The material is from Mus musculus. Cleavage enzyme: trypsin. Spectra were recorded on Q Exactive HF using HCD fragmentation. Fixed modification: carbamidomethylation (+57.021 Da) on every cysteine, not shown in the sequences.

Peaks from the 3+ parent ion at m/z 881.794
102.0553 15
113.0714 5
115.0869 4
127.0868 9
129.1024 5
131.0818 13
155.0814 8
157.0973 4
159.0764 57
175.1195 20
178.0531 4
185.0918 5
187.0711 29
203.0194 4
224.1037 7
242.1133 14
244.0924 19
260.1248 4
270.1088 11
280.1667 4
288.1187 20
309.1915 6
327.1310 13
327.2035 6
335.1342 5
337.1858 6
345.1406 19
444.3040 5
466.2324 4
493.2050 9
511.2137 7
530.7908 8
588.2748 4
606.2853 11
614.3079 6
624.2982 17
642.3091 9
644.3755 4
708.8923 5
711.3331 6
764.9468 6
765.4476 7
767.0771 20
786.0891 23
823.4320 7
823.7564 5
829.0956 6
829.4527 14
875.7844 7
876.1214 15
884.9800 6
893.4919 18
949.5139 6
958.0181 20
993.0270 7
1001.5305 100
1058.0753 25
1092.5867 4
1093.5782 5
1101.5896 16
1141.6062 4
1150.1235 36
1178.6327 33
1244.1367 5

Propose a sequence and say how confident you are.
TGEGPSLSEQELQKVSTGLEELRR 99%

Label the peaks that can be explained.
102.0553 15 immonium E
113.0714 5 unknown
115.0869 4 unknown
127.0868 9 internal GP-CO
129.1024 5 unknown
131.0818 13 a(2)+
155.0814 8 internal GP
157.0973 4 internal PS-CO
159.0764 57 b(2)+
175.1195 20 y(1)+
178.0531 4 unknown
185.0918 5 internal PS
187.0711 29 internal GE
203.0194 4 unknown
224.1037 7 internal GPS-H2O
242.1133 14 internal GPS
244.0924 19 internal GEG
260.1248 4 a(3)+
270.1088 11 b(3)-H2O+
280.1667 4 unknown
288.1187 20 b(3)+
309.1915 6 unknown
327.1310 13 b(4)-H2O+
327.2035 6 unknown
335.1342 5 unknown
337.1858 6 unknown
345.1406 19 b(4)+
444.3040 5 y(3)+
466.2324 4 unknown
493.2050 9 unknown
511.2137 7 b(6)-H2O+
530.7908 8 y(9)++
588.2748 4 unknown
606.2853 11 unknown
614.3079 6 unknown
624.2982 17 b(7)-H2O+
642.3091 9 b(7)+
644.3755 4 y(11)++
708.8923 5 unknown
711.3331 6 b(8)-H2O+
764.9468 6 y(13)++
765.4476 7 y(13)++ 13C
767.0771 20 unknown
786.0891 23 y(21)+++
823.4320 7 unknown
823.7564 5 unknown
829.0956 6 y(22)+++
829.4527 14 unknown
875.7844 7 prec-H2O+++
876.1214 15 prec-NH3+++
884.9800 6 y(15)-NH3++
893.4919 18 y(15)++
949.5139 6 unknown
958.0181 20 y(16)++
993.0270 7 y(17)-NH3++
1001.5305 100 y(17)++
1058.0753 25 y(18)++
1092.5867 4 y(19)-H2O++
1093.5782 5 unknown
1101.5896 16 y(19)++
1141.6062 4 y(20)-NH3++
1150.1235 36 y(20)++
1178.6327 33 y(21)++
1244.1367 5 unknown